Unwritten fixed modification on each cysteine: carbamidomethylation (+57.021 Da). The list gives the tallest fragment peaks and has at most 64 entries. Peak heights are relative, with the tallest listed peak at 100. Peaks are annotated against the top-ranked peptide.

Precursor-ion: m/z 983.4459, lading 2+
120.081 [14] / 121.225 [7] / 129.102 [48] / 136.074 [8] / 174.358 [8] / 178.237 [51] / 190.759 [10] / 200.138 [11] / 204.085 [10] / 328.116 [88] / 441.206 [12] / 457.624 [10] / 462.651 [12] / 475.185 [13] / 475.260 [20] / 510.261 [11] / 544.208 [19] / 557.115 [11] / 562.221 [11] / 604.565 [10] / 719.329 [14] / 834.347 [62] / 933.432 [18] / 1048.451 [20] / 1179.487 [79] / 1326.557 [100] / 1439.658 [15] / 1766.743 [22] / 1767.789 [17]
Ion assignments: 475.260 = y_4, 719.329 = y_6, 834.347 = y_7, 933.432 = y_8, 1048.451 = y_9, 1179.487 = y_10, 1326.557 = y_11, 1766.743 = y_15, 200.138 = b_2, 120.081 = F immonium
Shortlist: {"AKPDDLFMDVDEDVSNR": "98%"}
Mods: none
Molecular formula: C82H128N22O32S
Calculated monoisotopic mass: 1964.8786 Da
Matched intensity: 49%
Cleavages seen: 8 of 16
Source protein: Centromere-associated protein E-like isoform X1 (LOC113507252, A0A7E5X0I2)
Species: Trichoplusia ni

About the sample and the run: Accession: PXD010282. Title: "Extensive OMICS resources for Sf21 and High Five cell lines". Organisms in this study: Spodoptera frugiperda and Trichoplusia ni. Recorded for this sample: strain: High Five; material: cells; extract: tryptic peptides, high pH reversed-phase prefractionated; method: MaxQuant Andromeda peak list, HCD FTMS. Proteolytic enzyme: trypsin. Fragments with a clear isotope pattern were recalculated as singly charged ions.